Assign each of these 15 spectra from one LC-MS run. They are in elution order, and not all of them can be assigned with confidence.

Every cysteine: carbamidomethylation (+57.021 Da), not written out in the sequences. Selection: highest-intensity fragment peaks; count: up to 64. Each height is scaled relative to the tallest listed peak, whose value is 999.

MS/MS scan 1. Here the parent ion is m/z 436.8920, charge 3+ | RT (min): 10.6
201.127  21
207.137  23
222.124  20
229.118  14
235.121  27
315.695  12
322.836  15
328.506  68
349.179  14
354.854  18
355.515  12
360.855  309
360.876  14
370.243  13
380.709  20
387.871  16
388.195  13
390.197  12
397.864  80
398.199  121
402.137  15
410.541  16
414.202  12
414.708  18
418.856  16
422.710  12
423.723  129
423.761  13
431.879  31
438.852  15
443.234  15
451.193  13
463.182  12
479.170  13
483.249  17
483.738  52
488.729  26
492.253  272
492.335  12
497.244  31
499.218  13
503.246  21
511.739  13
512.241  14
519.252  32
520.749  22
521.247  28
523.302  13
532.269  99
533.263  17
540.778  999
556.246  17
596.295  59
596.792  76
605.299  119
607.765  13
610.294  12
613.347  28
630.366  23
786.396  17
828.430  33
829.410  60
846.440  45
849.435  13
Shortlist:
* VEPHSEGLRER, 0.99
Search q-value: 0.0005; Measured neutral mass: 1307.654 Da
Peak annotations:
540.78: y(9)^2
360.86: y(9)^3
492.25: y(8)^2
423.72: y(7)^2
605.30: y(10)^2
532.27: y(9)-NH3^2
596.79: y(10)-NH3^2
328.51: y(8)^3
829.41: y(7)-NH3
596.30: y(10)-H2O^2
483.74: y(8)-NH3^2
846.44: y(7)
828.43: y(7)-H2O
630.37: y(5)
222.12: y(3)-NH3^2
483.25: y(8)-H2O^2
443.23: y(3)-NH3
229.12: b(2)
451.19: internal EPHS

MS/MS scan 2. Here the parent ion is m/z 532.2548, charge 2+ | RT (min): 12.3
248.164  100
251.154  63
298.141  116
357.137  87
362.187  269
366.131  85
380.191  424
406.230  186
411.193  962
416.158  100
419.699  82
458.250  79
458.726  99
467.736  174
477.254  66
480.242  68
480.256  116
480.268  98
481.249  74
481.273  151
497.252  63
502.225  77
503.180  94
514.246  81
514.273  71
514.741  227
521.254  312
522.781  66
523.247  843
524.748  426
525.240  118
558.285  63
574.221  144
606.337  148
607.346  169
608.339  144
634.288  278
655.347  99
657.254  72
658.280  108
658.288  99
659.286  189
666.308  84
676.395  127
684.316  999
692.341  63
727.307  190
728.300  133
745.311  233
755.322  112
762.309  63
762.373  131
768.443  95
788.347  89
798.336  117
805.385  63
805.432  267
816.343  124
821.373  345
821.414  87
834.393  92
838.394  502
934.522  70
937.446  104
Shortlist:
* ELHYDSATK, 0.99
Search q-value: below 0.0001; Measured neutral mass: 1062.495 Da
Peak annotations:
684.32: y(6)
411.19: y(7)^2
523.25: parent-H2O^2
380.19: b(3)
821.37: y(7)
521.25: y(5)
745.31: b(6)
727.31: b(6)-H2O
406.23: y(4)
467.74: y(8)^2
816.34: b(7)
525.24: b(4)-H2O
798.34: b(7)-H2O
658.28: b(5)
458.73: y(8)-H2O^2
666.31: y(6)-H2O

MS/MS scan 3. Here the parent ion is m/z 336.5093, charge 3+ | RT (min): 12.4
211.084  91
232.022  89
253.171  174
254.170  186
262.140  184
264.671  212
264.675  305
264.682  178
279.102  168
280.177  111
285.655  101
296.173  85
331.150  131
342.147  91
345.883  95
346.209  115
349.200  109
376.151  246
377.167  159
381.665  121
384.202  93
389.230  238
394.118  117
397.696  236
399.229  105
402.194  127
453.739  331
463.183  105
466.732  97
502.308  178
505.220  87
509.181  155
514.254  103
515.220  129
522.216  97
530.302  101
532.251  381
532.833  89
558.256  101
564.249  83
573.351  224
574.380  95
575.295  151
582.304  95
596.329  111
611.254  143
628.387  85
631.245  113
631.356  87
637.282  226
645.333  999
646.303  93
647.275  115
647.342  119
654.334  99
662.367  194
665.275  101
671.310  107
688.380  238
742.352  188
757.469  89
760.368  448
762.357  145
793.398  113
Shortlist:
* TLRPYDDK, 0.90
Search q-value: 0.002; Measured neutral mass: 1006.506 Da
Peak annotations:
453.74: y(7)^2
637.28: y(5)
262.14: y(2)
377.17: y(3)
522.22: y(4)-H2O
631.36: b(5)

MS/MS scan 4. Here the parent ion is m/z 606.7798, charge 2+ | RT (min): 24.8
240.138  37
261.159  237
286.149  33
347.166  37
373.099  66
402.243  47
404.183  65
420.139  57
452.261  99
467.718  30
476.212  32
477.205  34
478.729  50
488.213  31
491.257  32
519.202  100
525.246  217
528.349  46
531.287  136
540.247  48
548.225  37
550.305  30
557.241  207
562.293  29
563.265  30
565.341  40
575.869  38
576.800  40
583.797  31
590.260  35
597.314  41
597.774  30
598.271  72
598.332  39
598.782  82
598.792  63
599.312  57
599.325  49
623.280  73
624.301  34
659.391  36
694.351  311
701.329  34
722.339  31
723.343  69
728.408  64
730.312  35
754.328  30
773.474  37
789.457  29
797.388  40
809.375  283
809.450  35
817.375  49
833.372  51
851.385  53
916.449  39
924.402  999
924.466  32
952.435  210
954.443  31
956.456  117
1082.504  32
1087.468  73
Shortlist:
* YPTEVFEGDR, 0.99
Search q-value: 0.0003; Measured neutral mass: 1211.545 Da
Peak annotations:
525.25: y(9)^2
952.44: y(8)
623.28: y(5)
598.27: parent-NH3^2
851.39: y(7)
833.37: y(7)-H2O
347.17: y(3)
476.21: y(4)
722.34: y(6)
467.72: y(8)-H2O^2
597.77: parent-H2O^2

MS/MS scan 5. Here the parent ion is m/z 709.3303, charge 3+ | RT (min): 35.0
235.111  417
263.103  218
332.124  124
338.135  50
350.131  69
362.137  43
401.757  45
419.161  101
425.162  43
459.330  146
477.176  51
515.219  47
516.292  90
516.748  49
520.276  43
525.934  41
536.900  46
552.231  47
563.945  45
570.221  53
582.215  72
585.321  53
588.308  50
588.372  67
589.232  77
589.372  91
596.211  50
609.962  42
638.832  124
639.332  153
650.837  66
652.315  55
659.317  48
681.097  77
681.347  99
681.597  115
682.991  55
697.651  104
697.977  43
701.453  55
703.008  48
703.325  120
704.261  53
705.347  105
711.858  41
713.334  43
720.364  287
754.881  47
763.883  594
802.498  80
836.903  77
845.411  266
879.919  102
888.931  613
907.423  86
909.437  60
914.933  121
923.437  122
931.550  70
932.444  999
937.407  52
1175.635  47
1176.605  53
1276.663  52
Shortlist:
* DFSSYSYTDEETLEALKK, 0.99
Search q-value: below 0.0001; Measured neutral mass: 2124.969 Da
Peak annotations:
932.44: y(16)^2
888.93: y(15)^2
763.88: y(13)^2
235.11: a(2)
720.36: y(12)^2
845.41: y(14)^2
263.10: b(2)
639.33: y(11)^2+i
459.33: y(4)
332.12: b(3)-H2O
638.83: y(11)^2
923.44: y(16)-H2O^2
703.33: parent-H2O^3
879.92: y(15)-H2O^2
419.16: b(4)-H2O
802.50: y(7)
836.90: y(14)-NH3^2
582.22: b(5)-H2O
931.55: y(8)
350.13: b(3)
588.37: y(5)
701.45: y(6)
1276.66: y(11)
338.14: internal SSY
588.31: y(10)^2
1175.64: y(10)
754.88: y(13)-H2O^2
401.76: y(7)^2
711.86: y(12)-NH3^2

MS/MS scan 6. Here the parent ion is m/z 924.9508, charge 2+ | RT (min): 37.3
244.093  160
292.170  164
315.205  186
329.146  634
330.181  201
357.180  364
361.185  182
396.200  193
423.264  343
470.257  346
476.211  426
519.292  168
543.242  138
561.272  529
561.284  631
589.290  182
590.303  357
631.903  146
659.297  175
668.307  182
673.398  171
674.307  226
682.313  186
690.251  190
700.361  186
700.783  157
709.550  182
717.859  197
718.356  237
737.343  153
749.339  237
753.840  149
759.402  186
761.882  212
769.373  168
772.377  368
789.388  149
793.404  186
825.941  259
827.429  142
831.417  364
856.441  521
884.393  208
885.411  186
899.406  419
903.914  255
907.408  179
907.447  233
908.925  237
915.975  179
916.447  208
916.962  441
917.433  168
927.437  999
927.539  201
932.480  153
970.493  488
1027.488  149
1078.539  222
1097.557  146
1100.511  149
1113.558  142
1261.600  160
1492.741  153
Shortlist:
* ENILFGNETLNNDDLK, 0.90
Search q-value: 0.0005; Measured neutral mass: 1847.887 Da
Peak annotations:
357.18: b(3)
831.42: y(7)
470.26: b(4)
916.45: parent-NH3^2
917.43: b(8)
244.09: b(2)
932.48: y(8)
1492.74: y(13)
1113.56: b(10)-H2O

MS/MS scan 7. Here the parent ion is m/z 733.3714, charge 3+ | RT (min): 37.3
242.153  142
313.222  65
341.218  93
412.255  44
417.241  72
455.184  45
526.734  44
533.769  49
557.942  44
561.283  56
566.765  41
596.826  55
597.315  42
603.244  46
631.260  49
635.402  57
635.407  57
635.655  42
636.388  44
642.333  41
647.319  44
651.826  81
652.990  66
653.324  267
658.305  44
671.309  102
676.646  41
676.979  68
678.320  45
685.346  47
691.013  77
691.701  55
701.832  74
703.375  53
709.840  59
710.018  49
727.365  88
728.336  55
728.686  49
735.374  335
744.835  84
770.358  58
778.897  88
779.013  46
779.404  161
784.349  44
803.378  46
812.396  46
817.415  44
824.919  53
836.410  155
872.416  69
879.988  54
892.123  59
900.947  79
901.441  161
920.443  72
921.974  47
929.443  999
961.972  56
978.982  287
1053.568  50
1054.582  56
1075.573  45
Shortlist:
* AGLVGEDGATHHGVFDIAYLR, 0.90
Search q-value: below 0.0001; Measured neutral mass: 2197.092 Da
Peak annotations:
929.44: y(17)^2
978.98: y(18)^2
779.40: y(14)^2+i
901.44: y(16)^2+i
836.41: y(15)^2
242.15: b(3)
341.22: b(4)
727.37: parent-H2O^3
778.90: y(14)^2
900.95: y(16)^2
920.44: y(17)-H2O^2
652.99: y(18)^3
313.22: a(4)
770.36: b(9)
1053.57: y(9)

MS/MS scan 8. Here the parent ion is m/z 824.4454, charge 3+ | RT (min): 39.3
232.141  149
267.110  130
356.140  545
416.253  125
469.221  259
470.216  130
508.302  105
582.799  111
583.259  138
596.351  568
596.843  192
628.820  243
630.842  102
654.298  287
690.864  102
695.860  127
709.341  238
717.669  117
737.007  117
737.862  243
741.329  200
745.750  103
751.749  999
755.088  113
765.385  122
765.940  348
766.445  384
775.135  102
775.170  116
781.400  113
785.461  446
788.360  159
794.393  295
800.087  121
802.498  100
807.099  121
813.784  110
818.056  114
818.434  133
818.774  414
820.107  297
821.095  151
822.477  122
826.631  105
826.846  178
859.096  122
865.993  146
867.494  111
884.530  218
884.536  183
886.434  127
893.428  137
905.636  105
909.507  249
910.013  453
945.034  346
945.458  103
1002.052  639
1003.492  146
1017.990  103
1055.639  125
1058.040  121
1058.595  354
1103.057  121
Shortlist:
* SMHLNASSIPIEHGLVQAGIALGR, 0.99
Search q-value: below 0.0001; Measured neutral mass: 2470.314 Da
Peak annotations:
751.75: y(22)^3
1002.05: y(20)^2
596.35: y(12)^2
356.14: b(3)
910.01: y(18)^2+i
785.46: y(8)
818.77: parent-NH3^3
766.45: y(15)^2+i
1058.60: y(21)^2
765.94: y(15)^2
945.03: y(19)^2
794.39: b(15)^2
654.30: b(6)
469.22: b(4)
909.51: y(18)^2
737.86: b(14)^2
709.34: b(13)^2
884.53: y(9)
741.33: b(7)
232.14: y(2)
865.99: y(17)^2
583.26: b(5)
818.43: parent-H2O^3
267.11: internal EH
822.48: y(16)^2
867.49: y(9)-NH3

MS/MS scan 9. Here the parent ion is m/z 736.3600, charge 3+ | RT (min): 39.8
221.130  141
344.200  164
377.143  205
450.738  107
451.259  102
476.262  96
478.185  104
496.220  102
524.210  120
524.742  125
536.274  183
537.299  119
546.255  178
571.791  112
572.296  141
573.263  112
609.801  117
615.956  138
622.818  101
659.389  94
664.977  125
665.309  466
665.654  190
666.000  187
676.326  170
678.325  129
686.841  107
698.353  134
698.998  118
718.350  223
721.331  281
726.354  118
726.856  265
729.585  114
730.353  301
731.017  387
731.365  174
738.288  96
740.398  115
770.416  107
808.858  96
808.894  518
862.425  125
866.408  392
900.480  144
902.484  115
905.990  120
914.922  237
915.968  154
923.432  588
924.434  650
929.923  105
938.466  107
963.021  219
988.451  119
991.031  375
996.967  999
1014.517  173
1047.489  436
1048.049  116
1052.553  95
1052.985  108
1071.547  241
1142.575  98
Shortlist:
* LTFNDFPETAGNYSIFDKK, 0.99
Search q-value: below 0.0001; Measured neutral mass: 2206.058 Da
Peak annotations:
996.97: y(17)^2
923.43: y(16)^2
808.89: y(14)^2
1047.49: y(18)^2
866.41: y(15)^2
730.35: parent-H2O^3
726.86: y(13)-NH3^2
1071.55: y(9)
914.92: y(16)-NH3^2
377.14: internal FND
536.27: y(9)^2
1014.52: y(8)
900.48: y(7)
572.30: y(10)^2+i
615.96: y(16)^3
678.33: y(12)-NH3^2
664.98: y(17)^3
524.21: internal FNDF
537.30: y(4)
988.45: y(17)-NH3^2
726.35: y(13)-H2O^2
571.79: y(10)^2
573.26: b(5)-H2O
450.74: y(7)^2
686.84: y(12)^2
1142.58: y(10)

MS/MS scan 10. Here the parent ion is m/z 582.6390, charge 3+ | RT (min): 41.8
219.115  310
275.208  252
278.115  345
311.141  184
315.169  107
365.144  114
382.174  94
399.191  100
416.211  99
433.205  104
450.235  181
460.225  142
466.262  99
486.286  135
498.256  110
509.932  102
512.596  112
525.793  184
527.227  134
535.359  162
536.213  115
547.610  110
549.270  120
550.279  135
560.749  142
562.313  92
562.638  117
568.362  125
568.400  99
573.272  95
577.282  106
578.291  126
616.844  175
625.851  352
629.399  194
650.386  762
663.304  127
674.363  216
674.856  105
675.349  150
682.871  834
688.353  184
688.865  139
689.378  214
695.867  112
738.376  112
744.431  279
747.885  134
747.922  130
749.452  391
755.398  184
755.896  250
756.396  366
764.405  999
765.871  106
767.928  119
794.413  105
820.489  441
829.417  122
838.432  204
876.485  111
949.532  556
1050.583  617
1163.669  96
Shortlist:
* AFYNSLTEAVDLFKK, 0.99
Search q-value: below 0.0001; Measured neutral mass: 1744.895 Da
Peak annotations:
764.41: y(13)^2
682.87: y(12)^2
650.39: y(5)
1050.58: y(9)
949.53: y(8)
820.49: y(7)
749.45: y(6)
756.40: y(13)-NH3^2+i
625.85: y(11)^2
278.12: internal YN
219.12: b(2)
275.21: y(2)
755.90: y(13)-NH3^2
674.36: y(12)-NH3^2
525.79: y(9)^2
755.40: y(13)-H2O^2
616.84: y(11)-H2O^2
535.36: y(4)
829.42: y(14)-NH3^2
365.14: internal YNS
416.21: internal NSLT
466.26: y(8)-H2O^2
1163.67: y(10)
382.17: b(3)

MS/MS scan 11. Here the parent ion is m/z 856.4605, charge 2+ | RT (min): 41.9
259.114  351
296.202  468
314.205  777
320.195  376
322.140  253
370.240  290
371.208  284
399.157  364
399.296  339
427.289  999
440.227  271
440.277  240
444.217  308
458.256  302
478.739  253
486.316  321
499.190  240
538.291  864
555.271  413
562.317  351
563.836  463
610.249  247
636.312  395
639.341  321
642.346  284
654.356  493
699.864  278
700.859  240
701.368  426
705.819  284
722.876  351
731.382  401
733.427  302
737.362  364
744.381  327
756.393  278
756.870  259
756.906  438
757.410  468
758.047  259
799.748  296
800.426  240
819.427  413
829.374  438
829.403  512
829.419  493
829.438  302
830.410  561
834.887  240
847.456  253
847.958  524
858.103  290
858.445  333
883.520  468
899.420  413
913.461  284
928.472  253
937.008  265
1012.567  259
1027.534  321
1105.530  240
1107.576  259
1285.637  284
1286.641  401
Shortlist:
* ISLISGNVVYQYLDK, 0.90
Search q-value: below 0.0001; Measured neutral mass: 1710.906 Da
Peak annotations:
427.29: b(4)
314.21: b(3)
829.40: y(6)
883.52: b(9)
1286.64: y(11)+i
399.30: a(4)
1027.53: y(8)
1285.64: y(11)
699.86: y(12)^2
847.46: parent-H2O^2
928.47: y(7)

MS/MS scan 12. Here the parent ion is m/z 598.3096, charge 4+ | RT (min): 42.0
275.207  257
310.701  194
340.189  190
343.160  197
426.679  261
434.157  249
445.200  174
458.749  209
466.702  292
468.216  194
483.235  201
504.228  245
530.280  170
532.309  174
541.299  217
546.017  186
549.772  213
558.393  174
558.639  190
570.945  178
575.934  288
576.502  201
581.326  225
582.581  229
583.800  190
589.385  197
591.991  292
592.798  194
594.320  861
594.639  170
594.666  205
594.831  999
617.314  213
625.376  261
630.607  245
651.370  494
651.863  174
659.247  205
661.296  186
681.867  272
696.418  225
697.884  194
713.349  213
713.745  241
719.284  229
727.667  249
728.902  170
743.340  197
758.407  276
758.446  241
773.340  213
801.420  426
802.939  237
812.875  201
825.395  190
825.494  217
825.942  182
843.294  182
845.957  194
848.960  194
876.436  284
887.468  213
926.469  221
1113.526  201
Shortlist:
* GFNDIEISDVIEAYHEVAIKK, 0.60
* other, 0.40
Measured neutral mass: 2389.209 Da
Peak annotations:
594.32: y(10)^2
801.42: y(14)^2
275.21: y(2)
848.96: y(15)-H2O^2
558.39: y(5)

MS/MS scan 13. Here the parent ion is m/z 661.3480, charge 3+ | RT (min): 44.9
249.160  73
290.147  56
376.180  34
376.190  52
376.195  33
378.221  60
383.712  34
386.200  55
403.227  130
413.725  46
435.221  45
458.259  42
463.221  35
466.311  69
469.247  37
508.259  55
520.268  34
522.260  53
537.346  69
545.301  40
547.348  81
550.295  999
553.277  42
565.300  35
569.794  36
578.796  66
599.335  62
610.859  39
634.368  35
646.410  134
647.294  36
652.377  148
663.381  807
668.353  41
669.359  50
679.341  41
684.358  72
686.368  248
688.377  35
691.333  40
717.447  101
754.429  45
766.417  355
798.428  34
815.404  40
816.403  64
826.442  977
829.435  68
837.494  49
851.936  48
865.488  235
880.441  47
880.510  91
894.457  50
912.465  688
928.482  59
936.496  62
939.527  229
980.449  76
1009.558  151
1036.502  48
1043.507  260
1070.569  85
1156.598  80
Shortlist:
* DIKLESPEMLYLFLDR, 0.99
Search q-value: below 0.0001; Measured neutral mass: 1981.022 Da
Peak annotations:
550.30: y(4)
826.44: y(6)
663.38: y(5)
912.47: b(8)
1043.51: b(9)
686.37: b(6)
939.53: y(7)
403.23: y(3)
1070.57: y(8)
1156.60: b(10)
578.80: b(10)^2
599.34: b(5)
290.15: y(2)
386.20: y(3)-NH3
522.26: b(9)^2
894.46: b(8)-H2O
413.73: y(6)^2
458.26: internal KLES
668.35: b(6)-H2O
569.79: b(10)-H2O^2

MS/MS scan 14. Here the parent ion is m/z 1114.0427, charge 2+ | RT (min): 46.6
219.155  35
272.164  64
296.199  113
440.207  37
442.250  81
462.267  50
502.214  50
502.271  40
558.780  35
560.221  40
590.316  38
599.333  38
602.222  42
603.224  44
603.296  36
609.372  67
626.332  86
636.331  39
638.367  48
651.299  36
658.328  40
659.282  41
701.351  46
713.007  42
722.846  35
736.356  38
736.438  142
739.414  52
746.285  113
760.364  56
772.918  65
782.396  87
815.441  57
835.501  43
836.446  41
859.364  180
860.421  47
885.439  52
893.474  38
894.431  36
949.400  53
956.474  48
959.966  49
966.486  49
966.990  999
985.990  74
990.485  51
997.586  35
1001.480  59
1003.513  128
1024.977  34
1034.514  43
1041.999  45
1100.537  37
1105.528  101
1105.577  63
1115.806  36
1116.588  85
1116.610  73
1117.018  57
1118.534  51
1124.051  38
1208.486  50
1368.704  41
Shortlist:
* GSLEDEDISVTDQVIANFFK, 0.90
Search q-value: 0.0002; Measured neutral mass: 2226.071 Da
Peak annotations:
859.36: b(8)
746.29: b(7)
1105.53: parent-NH3^2
626.33: y(5)
739.41: y(6)
502.21: b(5)
1042.00: y(18)^2
1368.70: y(12)

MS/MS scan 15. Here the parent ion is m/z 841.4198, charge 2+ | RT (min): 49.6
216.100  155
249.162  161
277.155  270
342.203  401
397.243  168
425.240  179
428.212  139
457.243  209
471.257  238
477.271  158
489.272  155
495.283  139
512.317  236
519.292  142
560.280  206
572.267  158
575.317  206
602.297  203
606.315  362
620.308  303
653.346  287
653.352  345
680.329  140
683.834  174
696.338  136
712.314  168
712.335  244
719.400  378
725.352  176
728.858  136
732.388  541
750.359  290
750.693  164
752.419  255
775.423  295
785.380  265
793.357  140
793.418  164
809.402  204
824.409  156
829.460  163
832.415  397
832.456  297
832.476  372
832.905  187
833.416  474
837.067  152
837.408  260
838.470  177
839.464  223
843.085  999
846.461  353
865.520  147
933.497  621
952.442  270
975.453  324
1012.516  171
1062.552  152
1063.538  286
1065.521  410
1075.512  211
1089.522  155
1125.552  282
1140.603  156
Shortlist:
* GALNTYESATVSLEAR, 0.90
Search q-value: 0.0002; Measured neutral mass: 1680.825 Da
Peak annotations:
933.50: y(9)
832.42: parent-H2O^2
846.46: y(8)
620.31: b(6)
775.42: y(7)
712.34: y(13)-NH3^2
471.26: y(4)-NH3
457.24: b(5)
575.32: y(5)
602.30: b(6)-H2O
832.91: parent-NH3^2
1089.52: b(11)-H2O
1062.55: y(10)

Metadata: Source species: Flavobacterium sp. F52. Recorded for this sample: strain: DSM2064 (UW101); material: whole cells; medium: minimal A medium with xyloglucan. The enzyme used for digestion was trypsin. The instrument used was Orbitrap Fusion.